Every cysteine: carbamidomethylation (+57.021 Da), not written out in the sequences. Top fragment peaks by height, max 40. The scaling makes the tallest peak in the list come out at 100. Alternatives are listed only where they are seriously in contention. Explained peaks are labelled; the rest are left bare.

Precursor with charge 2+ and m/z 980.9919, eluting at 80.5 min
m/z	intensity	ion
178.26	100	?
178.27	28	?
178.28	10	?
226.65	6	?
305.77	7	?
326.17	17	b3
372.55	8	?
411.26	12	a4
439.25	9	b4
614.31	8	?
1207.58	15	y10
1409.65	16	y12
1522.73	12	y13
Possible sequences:
* LPDLISDALFCNGQIER, high, 90%
Error: -1.6 ppm
Explained intensity: 33%
From protein: Neurexin-1 (NRXN1, A0A2I3N6C4)
Precursor neutral mass: 1959.969 Da

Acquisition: Sample conditions: organism: Papio (baboon). The digestion used trypsin. For these measurements the instrument was Orbitrap Fusion Lumos and fragmentation was done by HCD.